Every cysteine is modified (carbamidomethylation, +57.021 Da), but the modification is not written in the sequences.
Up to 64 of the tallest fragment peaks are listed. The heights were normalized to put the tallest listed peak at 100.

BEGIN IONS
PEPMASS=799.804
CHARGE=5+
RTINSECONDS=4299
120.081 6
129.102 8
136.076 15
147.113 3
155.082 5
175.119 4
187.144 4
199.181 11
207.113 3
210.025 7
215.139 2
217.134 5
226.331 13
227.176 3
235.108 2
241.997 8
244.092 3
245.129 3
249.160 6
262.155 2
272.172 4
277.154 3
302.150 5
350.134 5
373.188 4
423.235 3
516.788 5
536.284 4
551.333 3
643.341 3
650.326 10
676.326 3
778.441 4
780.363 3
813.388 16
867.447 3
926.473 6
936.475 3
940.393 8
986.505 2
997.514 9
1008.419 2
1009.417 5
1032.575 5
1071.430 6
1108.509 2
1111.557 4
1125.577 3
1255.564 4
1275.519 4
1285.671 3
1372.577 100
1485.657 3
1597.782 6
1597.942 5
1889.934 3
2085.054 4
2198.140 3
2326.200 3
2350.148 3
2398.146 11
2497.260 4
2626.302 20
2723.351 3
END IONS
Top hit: IYSLSSNKPQRPVFSHENIQGGGEPFQALYNYTPR
Estimated confidence: 90%
Next best: none in contention
Modified residues: none | Elemental formula: C180H268N50O54 | Calculated monoisotopic mass: 3993.9762 Da | Share of listed intensity explained: 31% | Bonds covered: 15 of 34 | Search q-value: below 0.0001 | From protein: Sorbin and SH3 domain-containing protein 2 (Sorbs2, O35413) | Position in protein: 1117-1151 | Protein's organism: Rattus norvegicus | Neutral mass: 3993.984 Da | Residues the ladder does not order: I1-Y2, S3-N18, Y32-T33
Matched peaks: y1 (175.12), y2 (272.17), y4 (536.28), y5 (650.33), y6 (813.39), y7 (926.47), y8 (997.51), y9 (1125.58), b2 (277.15), b18 (2085.05), b19 (2198.14), b20 (2326.20), b23 (2497.26), b24 (2626.30), b25 (2723.35), a2 (249.16), internal-GGE (244.09), internal-PFQ (373.19), imm(F) (120.08), imm(Y) (136.08)
Apparently also in the isolation window: IIPGFMCQGGDFTR [z=2] - b2 (227.18), y3 (423.24), y7 (780.36), y8 (940.39), y9 (1071.43), y11 (1275.52), y12 (1372.58), y13 (1485.66)

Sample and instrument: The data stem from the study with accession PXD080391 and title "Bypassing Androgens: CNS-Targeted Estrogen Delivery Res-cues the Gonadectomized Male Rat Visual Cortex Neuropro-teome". organism=Rattus norvegicus. Visual cortex homogenized in 8 M urea, reduced, alkylated, trypsin digested, C18 cleanup; nanoLC on PepMap Neo C18 with Orbitrap Exploris 480, positive mode, DDA (90 min gradient) and DIA (60 min, variable 8 m/z windows). Recorded for this sample: strain: Brown Norway; material: visual cortex. The digestion used trypsin. Instrument = Orbitrap Exploris 480.